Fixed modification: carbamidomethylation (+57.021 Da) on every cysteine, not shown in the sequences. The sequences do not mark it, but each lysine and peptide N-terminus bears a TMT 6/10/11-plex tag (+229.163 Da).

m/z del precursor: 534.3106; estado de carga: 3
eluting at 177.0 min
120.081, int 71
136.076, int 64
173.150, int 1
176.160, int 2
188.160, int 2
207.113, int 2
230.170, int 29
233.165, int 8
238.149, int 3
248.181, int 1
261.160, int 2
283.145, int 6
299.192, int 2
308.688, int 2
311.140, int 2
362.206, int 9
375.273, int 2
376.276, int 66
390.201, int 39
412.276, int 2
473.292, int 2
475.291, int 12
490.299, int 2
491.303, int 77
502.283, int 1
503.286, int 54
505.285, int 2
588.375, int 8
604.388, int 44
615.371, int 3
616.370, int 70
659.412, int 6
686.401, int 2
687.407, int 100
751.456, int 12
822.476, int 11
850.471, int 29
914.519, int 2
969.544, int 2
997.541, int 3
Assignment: CLLAYFLDK
Probability: 99%
Competing matches: none
Mods: only the fixed ones
Elemental formula: C70[13C]8H123N13[15N]2O18S
Monoisotopic mass: 1599.9100 Da
Precursor error: -0.0 ppm
Cleavages seen: 8 of 8
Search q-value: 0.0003
Neutral mass: 1599.910 Da
Residues whose order the peaks leave open: none
Annotated peaks: 120.081 [immonium F] | 136.076 [immonium Y] | 230.170 [intact tag] | 233.165 [internal FL-CO] | 261.160 [internal FL] | 283.145 [internal YF-CO] | 311.140 [internal YF] | 362.206 [a1+] | 376.276 [y1+] | 390.201 [b1+] | 473.292 [y2-H2O+] | 475.291 [a2+] | 491.303 [y2+] | 503.286 [b2+] | 588.375 [a3+] | 604.388 [y3+] | 616.370 [b3+] | 659.412 [a4+] | 687.407 [b4+] | 751.456 [y4+] | 822.476 [a5+] | 850.471 [b5+] | 914.519 [y5+] | 969.544 [a6+] | 997.541 [b6+]

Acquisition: Derived from Homo sapiens. The sample: material: lung tissue; clinical group: never-smoker lung adenocarcinoma without EGFR or ALK alteration; extract: tryptic peptides, high-pH reversed-phase fraction, global proteome; fraction: 8. The proteins were cleaved with trypsin. Spectra from Q Exactive, fragmentation method HCD.